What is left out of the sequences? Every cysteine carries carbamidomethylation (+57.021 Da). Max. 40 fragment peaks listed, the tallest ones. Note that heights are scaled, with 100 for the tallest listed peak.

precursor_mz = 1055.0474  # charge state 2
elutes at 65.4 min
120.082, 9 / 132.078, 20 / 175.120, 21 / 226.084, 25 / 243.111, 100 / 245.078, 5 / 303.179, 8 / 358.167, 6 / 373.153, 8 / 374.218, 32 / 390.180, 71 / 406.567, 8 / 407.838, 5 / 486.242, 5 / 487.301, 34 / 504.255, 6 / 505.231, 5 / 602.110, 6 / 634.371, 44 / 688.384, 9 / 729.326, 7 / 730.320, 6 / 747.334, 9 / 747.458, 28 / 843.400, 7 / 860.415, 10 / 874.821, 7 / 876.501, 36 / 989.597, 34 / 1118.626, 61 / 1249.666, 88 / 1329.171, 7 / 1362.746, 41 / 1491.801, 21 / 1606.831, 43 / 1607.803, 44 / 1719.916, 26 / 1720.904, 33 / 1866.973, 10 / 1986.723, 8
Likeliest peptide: NQFLDELMELEIFLAQR, secure
Monoisotopic mass: 2108.0612 Da
Precursor error: +9.0 ppm
Bond coverage: 15 of 16
Order taken from the database: N1-Q2
Assigned peaks: 120.082 Imm-F, 175.120 y1+, 226.084 b2-NH3+, 243.111 b2+, 245.078 int(DE), 303.179 y2+, 373.153 b3-NH3+, 374.218 y3+, 390.180 b3+, 486.242 b4-NH3+, 487.301 y4+, 505.231 int(FLDE), 634.371 y5+, 729.326 b6-H2O+, 730.320 b6-NH3+, 747.334 b6+, 747.458 y6+, 843.400 b7-NH3+, 860.415 b7+, 876.501 y7+, 989.597 y8+, 1118.626 y9+, 1249.666 y10+, 1362.746 y11+, 1491.801 y12+, 1606.831 y13+, 1719.916 y14+, 1720.904 y14+ isotope, 1866.973 y15+

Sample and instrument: The biological material was derived from Homo sapiens. The protein sample was treated with trypsin for digestion. Fragmentation mode: HCD.